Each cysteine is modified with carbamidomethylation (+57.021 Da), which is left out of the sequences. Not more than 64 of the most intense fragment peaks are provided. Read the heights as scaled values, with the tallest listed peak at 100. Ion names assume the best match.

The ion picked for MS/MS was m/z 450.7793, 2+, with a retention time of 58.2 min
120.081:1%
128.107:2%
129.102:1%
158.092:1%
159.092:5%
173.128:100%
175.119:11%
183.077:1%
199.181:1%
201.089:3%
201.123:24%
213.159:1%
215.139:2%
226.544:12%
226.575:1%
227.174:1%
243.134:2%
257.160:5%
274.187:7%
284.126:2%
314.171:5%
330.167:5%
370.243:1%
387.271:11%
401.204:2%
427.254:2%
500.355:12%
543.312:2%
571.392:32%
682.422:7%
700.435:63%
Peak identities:
158.092: y1-17
173.128: a2
175.119: y1
183.077: int. EA-18
199.181: int. LI-28
201.089: int. EA
201.123: b2
213.159: int. IV
215.139: int. LE-28
227.174: int. LI
243.134: int. LE
257.160: y2-17
274.187: y2
314.171: int. LEA
330.167: b3
370.243: y3-17
387.271: y3
401.204: b4
427.254: int. LEAL
500.355: y4
571.392: y5
682.422: y6-18
700.435: y6
Best match: SLEALIVR
Confidence in the match: firm
Modifications: none
Theoretical neutral mass: 899.5440 Da
Precursor error: +0.0 ppm
Explained intensity: 92%
Bond coverage: 6 of 7
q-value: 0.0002
Neutral mass: 899.544 Da

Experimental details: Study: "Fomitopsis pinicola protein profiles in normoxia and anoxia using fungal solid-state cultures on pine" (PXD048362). The sample material stems from Fomitopsis pinicola. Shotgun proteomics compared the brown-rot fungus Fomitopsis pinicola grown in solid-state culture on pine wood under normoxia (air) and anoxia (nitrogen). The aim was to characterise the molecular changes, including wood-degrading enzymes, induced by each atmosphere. The digestion used trypsin. Mass spectrometer used: Orbitrap Exploris 480.